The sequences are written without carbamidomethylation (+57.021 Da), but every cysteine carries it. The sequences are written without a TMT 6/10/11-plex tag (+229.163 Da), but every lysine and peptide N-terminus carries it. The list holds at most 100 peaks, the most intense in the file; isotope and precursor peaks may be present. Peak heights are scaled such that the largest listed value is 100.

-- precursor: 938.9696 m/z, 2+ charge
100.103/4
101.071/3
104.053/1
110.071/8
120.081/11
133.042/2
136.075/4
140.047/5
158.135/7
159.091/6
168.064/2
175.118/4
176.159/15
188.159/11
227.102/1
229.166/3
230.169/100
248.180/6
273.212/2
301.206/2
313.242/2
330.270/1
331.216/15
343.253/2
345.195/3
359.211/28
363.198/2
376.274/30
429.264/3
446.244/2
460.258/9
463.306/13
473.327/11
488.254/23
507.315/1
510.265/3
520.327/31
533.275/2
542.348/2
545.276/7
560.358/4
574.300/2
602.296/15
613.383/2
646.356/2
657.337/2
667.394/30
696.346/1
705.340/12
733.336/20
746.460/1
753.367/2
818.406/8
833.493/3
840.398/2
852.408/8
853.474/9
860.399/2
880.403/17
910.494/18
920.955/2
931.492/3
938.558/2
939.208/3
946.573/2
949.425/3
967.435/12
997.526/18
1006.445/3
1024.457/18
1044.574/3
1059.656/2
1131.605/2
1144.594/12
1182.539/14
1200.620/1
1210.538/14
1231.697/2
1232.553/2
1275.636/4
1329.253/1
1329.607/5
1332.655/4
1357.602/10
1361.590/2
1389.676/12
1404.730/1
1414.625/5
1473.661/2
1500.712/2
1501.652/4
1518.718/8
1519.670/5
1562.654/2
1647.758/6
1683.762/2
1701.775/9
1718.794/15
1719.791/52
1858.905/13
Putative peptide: EEGGMFSGWFGSK
Conf.: 99%
Mods: only the fixed ones
Error: +0.8 ppm
Bonds covered: 12 of 12
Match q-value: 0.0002
From protein: Tudor domain-containing protein (NEMVEDRAFT_v1g246510, A7SP53)
Residues: 432-444
Observed mass: 1875.925 Da
Peak assignments:
104.053 → immonium M
120.081 → immonium F
159.091 → immonium W
230.169 → cleaved tag
331.216 → a1
359.211 → b1
376.274 → y1
460.258 → a2
463.306 → y2
488.254 → b2
520.327 → y3
545.276 → b3
574.300 → a4
602.296 → b4
667.394 → y4
705.340 → a5
733.336 → b5
852.408 → a6
853.474 → y5
880.403 → b6
910.494 → y6
949.425 → b7-H2O
967.435 → b7
997.526 → y7
1006.445 → b8-H2O
1024.457 → b8
1144.594 → y8
1182.539 → a9
1210.538 → b9
1275.636 → y9
1329.607 → a10
1332.655 → y10
1357.602 → b10
1389.676 → y11
1414.625 → b11
1473.661 → a12
1500.712 → y12-H2O
1501.652 → b12
1518.718 → y12

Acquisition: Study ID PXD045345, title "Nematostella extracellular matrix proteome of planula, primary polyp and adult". Sample organism: Nematostella vectensis. Sample conditions: material: decellularized mesoglea (extracellular matrix). Proteins were subjected to digestion with trypsin. Acquisition was done on Q Exactive.